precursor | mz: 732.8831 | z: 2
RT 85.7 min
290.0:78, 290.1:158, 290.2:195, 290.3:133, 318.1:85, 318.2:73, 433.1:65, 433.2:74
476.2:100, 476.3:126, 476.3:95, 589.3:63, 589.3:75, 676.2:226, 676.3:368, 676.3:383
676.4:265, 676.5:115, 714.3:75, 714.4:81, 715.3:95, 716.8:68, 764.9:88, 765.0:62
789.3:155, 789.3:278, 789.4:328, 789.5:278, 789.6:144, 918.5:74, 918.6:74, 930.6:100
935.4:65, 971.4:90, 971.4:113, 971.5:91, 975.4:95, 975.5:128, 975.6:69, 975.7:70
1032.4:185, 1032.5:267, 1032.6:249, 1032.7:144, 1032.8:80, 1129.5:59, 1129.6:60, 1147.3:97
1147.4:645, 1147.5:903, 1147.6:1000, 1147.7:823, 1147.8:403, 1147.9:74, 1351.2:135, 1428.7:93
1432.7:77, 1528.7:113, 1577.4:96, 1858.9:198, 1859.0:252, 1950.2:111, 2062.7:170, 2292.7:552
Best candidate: (+57.02)-FLDGGEISISELK, 70% / other, 30%
Precursor neutral mass: 1463.752 Da
Peak identities: a2 at 290.2, b2 at 318.1, b3 at 433.2, y4 at 476.3, y5 at 589.3, y6 at 676.3, y7 at 789.4, y8 at 918.5, b9-H2O at 971.4, y9 at 975.5, y10 at 1032.5, y11-H2O at 1129.6, y11 at 1147.6

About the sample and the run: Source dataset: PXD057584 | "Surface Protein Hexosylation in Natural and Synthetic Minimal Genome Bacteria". The study covers Mycoplasmoides genitalium G37 and Mycoplasma mycoides subsp. capri str. GM12. Stationary-phase cells grown in SP4 with maltose, PBS-washed, osmotically lysed, membranes pelleted at 36,000 x g; Rapigest, reduction/alkylation, trypsin/Lys-C digest, C18 cleanup; nanoLC C18 on Orbitrap Velos Pro, top-18 CID DDA. Recorded for this sample: strain: JCVI-Syn3A; material: membrane-enriched cell fraction; genotype: synthetic minimal genome; medium: SP4 medium with 3 mg/mL maltose; time: stationary phase; extract: trypsin/Lys-C digest, C18 cleanup. Enzymatic digestion was performed using trypsin. Spectra were acquired on LTQ Orbitrap Velos Pro. Low-resolution MS/MS; allow 0.5 m/z on fragment masses.